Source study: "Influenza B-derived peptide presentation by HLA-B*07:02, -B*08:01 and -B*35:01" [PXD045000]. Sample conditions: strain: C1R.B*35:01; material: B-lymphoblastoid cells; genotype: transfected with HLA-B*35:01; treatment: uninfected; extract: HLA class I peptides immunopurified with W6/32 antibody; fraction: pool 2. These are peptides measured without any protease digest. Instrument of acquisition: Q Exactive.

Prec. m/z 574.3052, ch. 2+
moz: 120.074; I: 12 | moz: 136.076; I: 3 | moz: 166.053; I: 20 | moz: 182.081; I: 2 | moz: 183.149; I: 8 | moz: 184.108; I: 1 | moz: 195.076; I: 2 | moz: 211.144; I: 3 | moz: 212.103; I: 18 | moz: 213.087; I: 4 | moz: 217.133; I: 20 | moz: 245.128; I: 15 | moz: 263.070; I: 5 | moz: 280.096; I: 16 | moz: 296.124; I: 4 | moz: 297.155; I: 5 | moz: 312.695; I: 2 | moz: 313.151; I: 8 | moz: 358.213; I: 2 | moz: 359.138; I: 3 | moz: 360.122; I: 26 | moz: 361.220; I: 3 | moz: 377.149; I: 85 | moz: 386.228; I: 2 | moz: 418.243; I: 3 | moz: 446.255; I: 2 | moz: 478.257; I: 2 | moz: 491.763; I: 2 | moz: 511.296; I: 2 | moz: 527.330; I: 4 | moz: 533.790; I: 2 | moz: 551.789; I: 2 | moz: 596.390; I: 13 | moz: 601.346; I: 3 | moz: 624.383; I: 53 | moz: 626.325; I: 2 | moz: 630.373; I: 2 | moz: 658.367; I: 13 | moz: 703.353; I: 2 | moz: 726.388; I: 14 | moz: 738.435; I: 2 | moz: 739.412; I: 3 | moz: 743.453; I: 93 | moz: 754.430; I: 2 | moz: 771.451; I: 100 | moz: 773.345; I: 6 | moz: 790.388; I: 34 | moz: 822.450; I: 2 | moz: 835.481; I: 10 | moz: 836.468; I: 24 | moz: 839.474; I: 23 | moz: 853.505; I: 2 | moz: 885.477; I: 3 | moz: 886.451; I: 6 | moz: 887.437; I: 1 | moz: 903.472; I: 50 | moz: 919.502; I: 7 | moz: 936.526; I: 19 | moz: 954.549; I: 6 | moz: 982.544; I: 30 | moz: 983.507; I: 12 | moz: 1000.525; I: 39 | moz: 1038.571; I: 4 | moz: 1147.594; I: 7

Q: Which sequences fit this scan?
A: FPISRGIPNM[+15.9949]
Reliability: confident

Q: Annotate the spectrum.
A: 771.451 = b7, 743.453 = a7, 377.149 = y3, 624.383 = int PISRGI, 903.472 = y8, 1000.525 = y9, 790.388 = y7, 982.544 = b9, 360.122 = y3-NH3, 839.474 = y8-CH4SO, 166.053 = y1, 217.133 = a2, 936.526 = y9-CH4SO, 212.103 = int PN, 280.096 = y2, 245.128 = b2, 726.388 = y7-CH4SO, 658.367 = b6, 313.151 = y3-CH4SO, 183.149 = int PI-CO, 1147.594 = prec, 886.451 = y8-NH3, 954.549 = a9, 263.070 = y2-NH3, 359.138 = y3-H2O, 601.346 = b5, 211.144 = int PI, 630.373 = a6, 703.353 = y6, 754.430 = b7-NH3, 491.763 = y9-H2O^2+, 386.228 = b7^2+, 358.213 = b3, 511.296 = int PISRG, 184.108 = int PN-CO